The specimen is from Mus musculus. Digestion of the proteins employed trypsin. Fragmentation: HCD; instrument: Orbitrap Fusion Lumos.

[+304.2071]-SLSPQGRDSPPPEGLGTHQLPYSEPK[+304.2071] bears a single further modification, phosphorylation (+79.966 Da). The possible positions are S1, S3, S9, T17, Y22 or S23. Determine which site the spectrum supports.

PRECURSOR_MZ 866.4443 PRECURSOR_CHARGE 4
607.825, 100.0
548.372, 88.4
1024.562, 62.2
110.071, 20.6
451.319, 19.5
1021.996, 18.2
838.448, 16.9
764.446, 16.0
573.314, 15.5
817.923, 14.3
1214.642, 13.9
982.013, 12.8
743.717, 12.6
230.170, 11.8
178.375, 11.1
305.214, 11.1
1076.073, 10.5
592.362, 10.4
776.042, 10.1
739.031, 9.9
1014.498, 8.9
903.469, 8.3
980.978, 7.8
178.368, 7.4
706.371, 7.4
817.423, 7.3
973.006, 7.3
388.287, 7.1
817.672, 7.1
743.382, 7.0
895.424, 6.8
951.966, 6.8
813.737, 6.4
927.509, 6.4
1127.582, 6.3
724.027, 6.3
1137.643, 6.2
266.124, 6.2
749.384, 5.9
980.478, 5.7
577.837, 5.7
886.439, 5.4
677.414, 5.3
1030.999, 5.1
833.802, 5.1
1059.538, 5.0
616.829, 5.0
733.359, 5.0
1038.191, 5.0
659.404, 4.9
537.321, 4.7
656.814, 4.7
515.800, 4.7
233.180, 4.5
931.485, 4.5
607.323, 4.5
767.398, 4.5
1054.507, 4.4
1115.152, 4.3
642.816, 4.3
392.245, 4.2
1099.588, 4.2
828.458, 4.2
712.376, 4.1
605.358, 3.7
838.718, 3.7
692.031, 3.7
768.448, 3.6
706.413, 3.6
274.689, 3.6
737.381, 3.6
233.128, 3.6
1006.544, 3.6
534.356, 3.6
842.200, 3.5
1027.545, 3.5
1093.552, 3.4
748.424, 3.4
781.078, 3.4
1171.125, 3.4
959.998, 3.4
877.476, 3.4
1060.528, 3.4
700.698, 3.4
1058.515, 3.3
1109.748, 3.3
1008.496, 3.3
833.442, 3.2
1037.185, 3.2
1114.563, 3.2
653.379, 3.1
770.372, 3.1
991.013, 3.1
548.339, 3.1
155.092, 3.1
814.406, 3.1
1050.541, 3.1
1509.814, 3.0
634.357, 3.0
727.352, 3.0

Site: S9. Peptide: [+304.2071]-SLSPQGRDS[+79.9663]PPPEGLGTHQLPYSEPK[+304.2071]. Judged by b7^2 at 515.800, b8^2 at 573.314 and b3 at 592.362, the fit is to S9 and not to S3. The site that agrees with b7^2 at 515.800, b8^2 at 573.314 and b3 at 592.362 is S9 and not S1. The evidence from b14^2 at 895.424, b15^2 at 951.966 and y17^2 at 1076.073 fits S9 and not T17.

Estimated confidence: near certain, 99%
Identified fragments: y1 (451.319), y2 (548.372), y2^2 (274.689), y3 (677.414), y4 (764.446), y5 (927.509), y6 (1024.562), y7 (1137.643), y16^2 (1027.545), y17^2 (1076.073), b1 (392.245), b3 (592.362), b7^2 (515.800), b8^2 (573.314), b9^2 (656.814), b14^2 (895.424), b15^2 (951.966), b16^2 (980.478), b17^2 (1030.999), b18^3 (733.359), b19^3 (776.042), b20^3 (813.737), y3-18 (659.404), y6-18 (1006.544), y12-18^2 (828.458), b9-98 (1214.642), b9-98^2 (607.825), b13-98^2 (817.923), b16-98^2 (931.485), b17-98^2 (982.013), b17-18^2 (1021.996), b18-98^2 (1050.541), b19-98^2 (1114.563), int(HQ) (266.124), immonium H (110.071), whole tag (305.214), b16^2 isotope (980.978)